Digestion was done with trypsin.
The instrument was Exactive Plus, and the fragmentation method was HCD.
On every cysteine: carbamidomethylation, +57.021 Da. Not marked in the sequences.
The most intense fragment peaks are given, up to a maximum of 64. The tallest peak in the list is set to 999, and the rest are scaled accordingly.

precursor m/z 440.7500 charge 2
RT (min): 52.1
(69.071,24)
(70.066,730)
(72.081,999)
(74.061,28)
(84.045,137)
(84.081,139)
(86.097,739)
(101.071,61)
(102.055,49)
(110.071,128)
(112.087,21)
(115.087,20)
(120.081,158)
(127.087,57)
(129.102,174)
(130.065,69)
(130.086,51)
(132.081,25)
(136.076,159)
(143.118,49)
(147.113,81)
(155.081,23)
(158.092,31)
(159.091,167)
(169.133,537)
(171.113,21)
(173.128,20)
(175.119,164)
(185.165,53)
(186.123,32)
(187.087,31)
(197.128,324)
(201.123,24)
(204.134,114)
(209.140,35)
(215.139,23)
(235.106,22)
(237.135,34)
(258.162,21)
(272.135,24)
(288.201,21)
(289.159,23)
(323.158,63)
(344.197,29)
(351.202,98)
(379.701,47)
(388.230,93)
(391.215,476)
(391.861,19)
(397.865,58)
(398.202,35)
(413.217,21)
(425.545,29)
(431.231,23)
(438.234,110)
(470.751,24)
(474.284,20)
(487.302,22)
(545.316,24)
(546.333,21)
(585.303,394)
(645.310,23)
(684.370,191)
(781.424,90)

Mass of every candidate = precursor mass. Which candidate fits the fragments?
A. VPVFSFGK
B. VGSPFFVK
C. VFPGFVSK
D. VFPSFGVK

A (VPVFSFGK).

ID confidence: 99%
Matched peaks: 70.066 is Imm-P, 72.081 is Imm-V, 84.081 is Imm-K-NH3, 120.081 is Imm-F, 129.102 is y1-H2O, 130.086 is y1-NH3, 147.113 is y1, 169.133 is a2, 186.123 is y2-H2O, 197.128 is b2, 204.134 is y2, 235.106 is int(FS), 344.197 is int(PVF), 351.202 is y3, 391.215 is y7++, 431.231 is int(PVFS), 438.234 is y4, 585.303 is y5, 684.370 is y6, 781.424 is y7